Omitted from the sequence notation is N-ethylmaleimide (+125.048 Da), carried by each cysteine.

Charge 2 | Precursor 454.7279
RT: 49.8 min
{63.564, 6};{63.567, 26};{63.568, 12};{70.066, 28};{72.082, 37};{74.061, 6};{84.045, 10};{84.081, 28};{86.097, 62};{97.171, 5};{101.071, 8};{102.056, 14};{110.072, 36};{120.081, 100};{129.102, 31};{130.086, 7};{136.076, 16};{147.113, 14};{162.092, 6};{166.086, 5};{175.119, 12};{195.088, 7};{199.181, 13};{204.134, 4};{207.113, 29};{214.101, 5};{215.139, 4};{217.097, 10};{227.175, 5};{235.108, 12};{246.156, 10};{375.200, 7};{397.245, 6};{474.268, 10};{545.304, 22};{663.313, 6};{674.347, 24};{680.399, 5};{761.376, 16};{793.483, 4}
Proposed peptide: FSEAVEAR 0.99
Elemental formula: C39H61N11O14; Mass error: +1.4 ppm; Backbone bonds with an ion: 7 of 7; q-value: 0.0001; Organism: Drosophila melanogaster; Order taken from the database: none
Annotated peaks: 72.082 immonium V, 84.045 immonium E-18, 102.056 immonium E, 120.081 immonium F, 175.119 y1, 207.113 a2, 217.097 b2-18, 235.108 b2, 246.156 y2, 375.200 y3, 474.268 y4, 545.304 y5, 674.347 y6, 761.376 y7

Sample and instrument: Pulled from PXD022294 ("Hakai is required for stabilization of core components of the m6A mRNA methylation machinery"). Organism(s): Drosophila melanogaster. The sample: strain: S2R+; material: cells; genotype: control knockdown (lacZ dsRNA). Cleavage enzyme: trypsin. Spectra were acquired by HCD fragmentation; the instrument was Q Exactive Plus.